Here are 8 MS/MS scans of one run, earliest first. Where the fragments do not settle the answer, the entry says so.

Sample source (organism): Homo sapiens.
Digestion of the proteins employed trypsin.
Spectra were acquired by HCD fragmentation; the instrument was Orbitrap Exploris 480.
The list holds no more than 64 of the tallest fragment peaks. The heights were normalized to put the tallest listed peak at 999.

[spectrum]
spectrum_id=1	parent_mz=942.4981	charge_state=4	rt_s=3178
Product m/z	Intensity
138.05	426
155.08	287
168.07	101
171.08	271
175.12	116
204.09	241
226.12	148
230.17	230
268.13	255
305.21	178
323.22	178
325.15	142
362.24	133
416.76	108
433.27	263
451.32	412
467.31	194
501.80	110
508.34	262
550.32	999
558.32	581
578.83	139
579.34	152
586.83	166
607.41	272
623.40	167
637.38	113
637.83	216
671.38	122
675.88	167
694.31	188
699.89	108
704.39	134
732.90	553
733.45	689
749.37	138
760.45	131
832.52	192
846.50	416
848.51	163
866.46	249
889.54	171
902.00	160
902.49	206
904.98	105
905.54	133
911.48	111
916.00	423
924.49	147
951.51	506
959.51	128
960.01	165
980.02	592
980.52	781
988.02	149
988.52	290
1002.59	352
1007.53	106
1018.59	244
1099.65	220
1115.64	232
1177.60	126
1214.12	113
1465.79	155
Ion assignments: y1 (451.32), y3 (607.41), y5 (832.52), y5 2+ (416.76), y6 (889.54), y7 (1002.59), y7 2+ (501.80), y8 (1115.64), y8 2+ (558.32), y9 2+ (586.83), y17 2+ (904.98), b1 (362.24), b2 (433.27), b8 2+ (675.88), b9 2+ (704.39), b10 2+ (732.90), b13 2+ (866.46), b14 2+ (916.00), b15 2+ (951.51), b16 2+ (980.02), b22 2+ (1214.12), y19-H2O 2+ (960.01), internal AGP (226.12), internal GPP[Oxidation] (268.13), internal GGPP[Oxidation] (325.15), cleaved tag (305.21), b16 2+ iso1 (980.52)
Assignment: [TMTpro]-GAP[Oxidation]GEK[TMTpro]GEGGPP[Oxidation]GVAGPP[Oxidation]GGSGPAGP[Oxidation]P[Oxidation]GPQGVK[TMTpro]
Certainty: less likely, 30%
Alternatives: [TMTpro]-GAP[Oxidation]GEK[TMTpro]GEGGPP[Oxidation]GVAGPP[Oxidation]GGSGP[Oxidation]AGPP[Oxidation]GPQGVK[TMTpro] - less likely, 25%; none of these - about even, 45%
These differ only in where the modification sits.

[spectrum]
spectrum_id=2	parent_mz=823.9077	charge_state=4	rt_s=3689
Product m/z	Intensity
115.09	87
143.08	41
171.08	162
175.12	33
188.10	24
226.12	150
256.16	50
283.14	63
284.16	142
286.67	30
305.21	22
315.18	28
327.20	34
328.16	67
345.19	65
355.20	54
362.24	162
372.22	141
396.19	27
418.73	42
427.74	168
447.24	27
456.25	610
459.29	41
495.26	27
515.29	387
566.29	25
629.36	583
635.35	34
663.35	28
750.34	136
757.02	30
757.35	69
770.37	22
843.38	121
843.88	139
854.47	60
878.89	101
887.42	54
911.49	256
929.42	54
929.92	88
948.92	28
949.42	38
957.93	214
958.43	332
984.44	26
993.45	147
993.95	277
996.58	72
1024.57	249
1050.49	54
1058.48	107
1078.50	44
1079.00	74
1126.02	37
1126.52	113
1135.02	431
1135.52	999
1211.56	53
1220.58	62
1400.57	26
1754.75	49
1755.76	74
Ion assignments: y1 (175.12), y3 (345.19), y5 (515.29), y9 (887.42), y11 (1058.48), y15 2+ (750.34), y17 2+ (843.38), y18 2+ (878.89), y19 2+ (929.42), y20 2+ (957.93), y21 2+ (993.45), y23 2+ (1078.50), y24 2+ (1135.02), y24 3+ (757.02), b1 (362.24), b2 (459.29), b4 (629.36), b6 (854.47), b7 (911.49), b8 (1024.57), y3-NH3 (328.16), y8-NH3 (757.35), y10-NH3 (984.44), y20-H2O 2+ (948.92), y24-H2O 2+ (1126.02), y24-NH3 2+ (1126.52), y26-NH3 2+ (1211.56), a8 (996.58), internal P[Oxidation]G-CO (143.08), internal P[Oxidation]G (171.08), internal PQ (226.12), internal GPQ (283.14), internal GLP[Oxidation] (284.16), internal P[Oxidation]GLA (355.20), internal P[Oxidation]GPQ (396.19), internal P[Oxidation]GPQGL (566.29), cleaved tag (305.21), y17 2+ iso1 (843.88), y19 2+ iso1 (929.92), y20-H2O 2+ iso1 (949.42), y20 2+ iso1 (958.43), y21 2+ iso1 (993.95), y23 2+ iso1 (1079.00), y24 2+ iso1 (1135.52)
Assignment: [TMTpro]-GPP[Oxidation]GPQGLP[Oxidation]GLAGTAGEP[Oxidation]GRDGNP[Oxidation]GSDGLP[Oxidation]GR
Certainty: more likely than not, 75%
Alternatives: none of these - less likely, 25%

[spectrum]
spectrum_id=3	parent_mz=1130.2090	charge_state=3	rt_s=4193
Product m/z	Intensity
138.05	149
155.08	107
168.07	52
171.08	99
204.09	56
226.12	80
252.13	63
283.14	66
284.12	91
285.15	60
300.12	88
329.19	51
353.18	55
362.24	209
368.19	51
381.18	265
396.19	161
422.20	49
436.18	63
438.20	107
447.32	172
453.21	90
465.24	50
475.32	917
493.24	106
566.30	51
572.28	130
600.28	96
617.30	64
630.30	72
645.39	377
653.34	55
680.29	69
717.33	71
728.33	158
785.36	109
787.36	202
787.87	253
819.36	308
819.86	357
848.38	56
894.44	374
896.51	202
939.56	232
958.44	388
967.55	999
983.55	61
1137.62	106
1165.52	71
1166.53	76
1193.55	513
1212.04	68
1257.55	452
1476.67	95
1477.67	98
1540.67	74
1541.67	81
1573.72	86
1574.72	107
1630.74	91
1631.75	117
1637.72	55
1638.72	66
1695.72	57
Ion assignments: y3 (329.19), y6 (630.30), y7 (717.33), y10 (958.44), y13 (1257.55), y16 (1540.67), y17 (1637.72), y17 2+ (819.36), b1 (362.24), b2 (475.32), b4 (645.39), b7 (896.51), b8 (967.55), b10 (1137.62), y6-CH4SO (566.30), y7-CH4SO (653.34), y10-CH4SO (894.44), y13-CH4SO (1193.55), y16-CH4SO (1476.67), y17-CH4SO (1573.72), y17-CH4SO 2+ (787.36), y18-CH4SO (1630.74), a2 (447.32), a8 (939.56), internal GP (155.08), internal P[Oxidation]G (171.08), internal PQ (226.12), internal GPP (252.13), internal GPQ (283.14), internal PGE (284.12), internal GEP[Oxidation] (300.12), internal PPGE (381.18), internal P[Oxidation]GPQ (396.19), internal P[Oxidation]GPPG (422.20), internal P[Oxidation]GPQG (453.21), internal P[Oxidation]GPPGA (493.24), internal P[Oxidation]GPQGF (600.28), y17-CH4SO 2+ iso1 (787.87), y17 2+ iso1 (819.86), y16-CH4SO iso1 (1477.67), y16 iso1 (1541.67), y17-CH4SO iso1 (1574.72), y18-CH4SO iso1 (1631.75), y17 iso1 (1638.72)
Assignment: [TMTpro]-GLP[Oxidation]GPPGAP[Oxidation]GPQGFQGPPGEP[Oxidation]GEP[Oxidation]GASGPM[Oxidation]GPR
Certainty: less likely, 30%
Alternatives: [TMTpro]-GLP[Oxidation]GPPGAP[Oxidation]GPQGFQGPPGEP[Oxidation]GEP[Oxidation]GASGP[Oxidation]MGPR - less likely, 5%; none of these - more likely than not, 65%
These differ only in where the modification sits.

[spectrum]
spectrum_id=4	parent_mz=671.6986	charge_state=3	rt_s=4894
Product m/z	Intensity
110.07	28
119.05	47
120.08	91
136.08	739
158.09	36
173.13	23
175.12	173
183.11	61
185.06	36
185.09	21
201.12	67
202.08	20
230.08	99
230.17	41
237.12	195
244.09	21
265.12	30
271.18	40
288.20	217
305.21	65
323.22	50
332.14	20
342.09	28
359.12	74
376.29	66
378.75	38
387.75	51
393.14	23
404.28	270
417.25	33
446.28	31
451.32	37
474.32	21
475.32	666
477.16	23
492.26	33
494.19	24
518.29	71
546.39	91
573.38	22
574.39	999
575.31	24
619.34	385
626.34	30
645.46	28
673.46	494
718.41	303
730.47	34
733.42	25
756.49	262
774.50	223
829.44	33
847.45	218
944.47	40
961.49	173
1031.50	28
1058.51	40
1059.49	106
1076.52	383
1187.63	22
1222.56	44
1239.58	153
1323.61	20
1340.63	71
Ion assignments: y1 (175.12), y2 (288.20), y3 (417.25), y4 (518.29), y5 (619.34), y6 (718.41), y7 (847.45), y8 (961.49), y9 (1076.52), y10 (1239.58), y11 (1340.63), b1 (404.28), b2 (475.32), b3 (574.39), b4 (673.46), b5 (774.50), y1-NH3 (158.09), y2-NH3 (271.18), y7-H2O (829.44), y8-NH3 (944.47), y9-H2O (1058.51), y9-NH3 (1059.49), y10-NH3 (1222.56), y11-NH3 (1323.61), b5-H2O (756.49), a1 (376.29), a3 (546.39), a4 (645.46), internal VT-CO (173.13), internal VT-H2O (183.11), internal VT (201.12), internal N[Deamidated]N-CO (202.08), internal N[Deamidated]N (230.08), internal TY-CO (237.12), internal NE (244.09), internal TY (265.12), internal TTE (332.14), internal N[Deamidated]NE (359.12), internal YN[Deamidated]N (393.14), internal TYN[Deamidated]N (494.19), immonium Y (136.08), cleaved tag (305.21)
Assignment: [TMTpro]-VAVVTYN[Deamidated]NEVTTEIR
Certainty: almost certain, 98%
Alternatives: none in contention
Formula: C82[13C]7H146N20[15N]2O30; Monoisotopic mass: 2012.0751 Da

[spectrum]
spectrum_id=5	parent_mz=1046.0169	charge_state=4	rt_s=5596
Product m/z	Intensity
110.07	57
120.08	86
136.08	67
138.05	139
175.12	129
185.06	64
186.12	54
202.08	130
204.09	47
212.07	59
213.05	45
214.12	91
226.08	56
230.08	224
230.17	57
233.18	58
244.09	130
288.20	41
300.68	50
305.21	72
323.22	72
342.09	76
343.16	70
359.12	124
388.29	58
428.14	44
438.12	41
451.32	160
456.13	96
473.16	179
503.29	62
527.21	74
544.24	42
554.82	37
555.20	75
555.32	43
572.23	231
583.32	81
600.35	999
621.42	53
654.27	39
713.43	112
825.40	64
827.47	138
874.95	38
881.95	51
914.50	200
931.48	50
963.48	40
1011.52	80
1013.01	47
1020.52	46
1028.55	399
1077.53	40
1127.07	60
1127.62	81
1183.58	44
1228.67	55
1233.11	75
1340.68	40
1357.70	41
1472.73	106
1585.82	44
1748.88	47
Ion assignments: y1 (175.12), y2 (288.20), y4 (503.29), y5 (600.35), y5 2+ (300.68), y6 (713.43), y7 (827.47), y8 (914.50), y9 (1028.55), y10 (1127.62), y11 (1228.67), y12 (1357.70), y13 (1472.73), y14 (1585.82), y15 (1748.88), y15 2+ (874.95), y16 2+ (931.48), b2 (230.08), b3 (359.12), b4 (473.16), b5 (572.23), y5-NH3 (583.32), y9-NH3 (1011.52), y12-NH3 (1340.68), b2-H2O (212.07), b2-NH3 (213.05), b3-NH3 (342.09), b4-NH3 (456.13), b5-NH3 (555.20), b6-NH3 (654.27), a2 (202.08), a5 (544.24), internal NV-CO (186.12), internal NV (214.12), internal NE-H2O (226.08), internal NE (244.09), internal ENV (343.16), immonium H (110.07), immonium Y (136.08), cleaved tag (305.21)
Assignment: DNENVVNEYSSELEK[TMTpro]HQLYIDETVNSNIPTNLR
Certainty: almost certain, 99%
Alternatives: none in contention
Formula: C173[13C]7H283N47[15N]2O65; Monoisotopic mass: 4180.0521 Da

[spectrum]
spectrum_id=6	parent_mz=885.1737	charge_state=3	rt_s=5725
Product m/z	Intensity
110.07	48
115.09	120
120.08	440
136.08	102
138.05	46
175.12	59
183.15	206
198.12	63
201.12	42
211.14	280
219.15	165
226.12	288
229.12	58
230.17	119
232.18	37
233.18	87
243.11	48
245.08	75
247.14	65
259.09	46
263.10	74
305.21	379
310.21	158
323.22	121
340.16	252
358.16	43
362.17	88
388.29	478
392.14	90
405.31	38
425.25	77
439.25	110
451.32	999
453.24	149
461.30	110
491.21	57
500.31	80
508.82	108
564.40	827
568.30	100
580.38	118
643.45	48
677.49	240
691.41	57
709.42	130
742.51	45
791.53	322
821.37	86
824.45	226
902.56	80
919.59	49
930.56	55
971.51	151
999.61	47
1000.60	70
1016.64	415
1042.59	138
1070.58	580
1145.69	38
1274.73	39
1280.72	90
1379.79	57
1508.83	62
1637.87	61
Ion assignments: y1 (451.32), y2 (564.40), y3 (677.49), y4 (791.53), y5 (919.59), y6 (1016.64), y6 2+ (508.82), y7 (1145.69), y8 (1274.73), b2 (247.14), b3 (362.17), b4 (491.21), b6 (1070.58), b8 (1280.72), b9 (1379.79), b10 (1508.83), b11 (1637.87), y5-NH3 (902.56), y6-NH3 (999.61), y6-NH3 2+ (500.31), a2 (219.15), a6 (1042.59), internal PL-CO (183.15), internal PQ-CO (198.12), internal VE-CO (201.12), internal PL (211.14), internal PQ (226.12), internal VE (229.12), internal QN (243.11), internal DE (245.08), internal EE (259.09), internal FD (263.10), internal PLV (310.21), internal PQN (340.16), internal VEE (358.16), internal FDE (392.14), internal PLVE (439.25), internal PQNL (453.24), internal PLVEE (568.30), internal FK[TMTpro] (580.38), internal K[TMTpro]PL (643.45), internal EFK[TMTpro]-H2O (691.41), internal EFK[TMTpro] (709.42), internal K[TMTpro]PLV (742.51), internal DEFK[TMTpro] (824.45), immonium F (120.08), cleaved tag (305.21)
Assignment: VFDEFK[TMTpro]PLVEEPQNLIK[TMTpro]
Certainty: almost certain, 99%
Alternatives: none in contention
Formula: C112[13C]14H199N23[15N]4O34; Monoisotopic mass: 2652.5024 Da

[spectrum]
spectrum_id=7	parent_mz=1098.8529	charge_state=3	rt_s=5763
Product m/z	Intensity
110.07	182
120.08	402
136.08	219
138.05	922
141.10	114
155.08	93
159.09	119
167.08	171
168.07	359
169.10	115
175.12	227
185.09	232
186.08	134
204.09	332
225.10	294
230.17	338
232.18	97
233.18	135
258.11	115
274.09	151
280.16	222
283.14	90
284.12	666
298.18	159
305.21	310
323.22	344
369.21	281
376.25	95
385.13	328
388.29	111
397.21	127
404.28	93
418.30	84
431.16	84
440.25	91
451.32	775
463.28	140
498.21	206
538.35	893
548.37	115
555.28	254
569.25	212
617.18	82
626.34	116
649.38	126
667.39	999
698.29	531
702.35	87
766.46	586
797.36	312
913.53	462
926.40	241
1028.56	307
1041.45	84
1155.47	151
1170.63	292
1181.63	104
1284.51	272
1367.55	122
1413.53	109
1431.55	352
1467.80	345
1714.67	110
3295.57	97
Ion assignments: y1 (451.32), y2 (538.35), y3 (667.39), y4 (766.46), y5 (913.53), y6 (1028.56), y8 (1170.63), y11 (1467.80), b2 (225.10), b3 (385.13), b4 (498.21), b5 (569.25), b6 (698.29), b7 (797.36), b8 (926.40), b10 (1155.47), b11 (1284.51), b12 (1431.55), b15 (1714.67), y3-H2O (649.38), b12-CH4SO (1367.55), b12-H2O (1413.53), internal PA-CO (141.10), internal PS-H2O (167.08), internal PA (169.10), internal PS (185.09), internal AAD (258.11), internal LPS-H2O (280.16), internal PAD (284.12), internal LPS (298.18), internal PSLA (369.21), internal PADL (397.21), internal M[Oxidation]PAD (431.16), internal PSLAA (440.25), internal PSLAAD (555.28), immonium H (110.07), immonium F (120.08), cleaved tag (305.21)
Assignment: SHC[Carbamidomethyl]IAEVENDEM[Oxidation]PADLPSLAADFVESK[TMTpro]
Certainty: almost certain, 99%
Alternatives: none in contention
Formula: C134[13C]7H221N33[15N]2O51S2; Monoisotopic mass: 3293.5393 Da

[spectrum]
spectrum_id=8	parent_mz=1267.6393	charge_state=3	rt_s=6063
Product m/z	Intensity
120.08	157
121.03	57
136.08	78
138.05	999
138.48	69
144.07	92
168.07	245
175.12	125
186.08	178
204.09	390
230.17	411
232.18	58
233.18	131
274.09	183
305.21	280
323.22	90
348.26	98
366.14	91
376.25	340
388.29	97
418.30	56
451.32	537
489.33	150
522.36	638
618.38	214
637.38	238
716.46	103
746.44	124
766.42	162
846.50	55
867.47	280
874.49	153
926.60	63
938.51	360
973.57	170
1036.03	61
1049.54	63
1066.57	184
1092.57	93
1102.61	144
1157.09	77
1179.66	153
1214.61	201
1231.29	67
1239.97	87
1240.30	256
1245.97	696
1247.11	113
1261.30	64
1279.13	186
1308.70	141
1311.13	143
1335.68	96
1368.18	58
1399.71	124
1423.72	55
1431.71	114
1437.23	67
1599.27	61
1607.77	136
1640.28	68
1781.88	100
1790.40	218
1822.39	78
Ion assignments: y1 (451.32), y2 (522.36), y3 (637.38), y4 (766.42), y5 (867.47), y6 (938.51), y7 (1066.57), y8 (1179.66), y9 (1308.70), y10 (1423.72), b1 (376.25), b2 (489.33), b3 (618.38), b4 (746.44), b5 (874.49), b6 (973.57), b7 (1102.61), b19 2+ (1311.13), b21 2+ (1431.71), y7-NH3 (1049.54), b8-NH3 (1214.61), a1 (348.26), a5 (846.50), precursor-CH4SO 3+ (1245.97), precursor-H2O 3+ (1261.30), cleaved tag (305.21)
Assignment: [TMTpro]-ALEQQVEEM[Oxidation]RTQLEELEDELQATEDAK[TMTpro] with an M+1 precursor
Certainty: almost certain, 99%
Alternatives: none in contention
Formula: C147[13C]14H265N37[15N]4O61S; Monoisotopic mass: 3798.8966 Da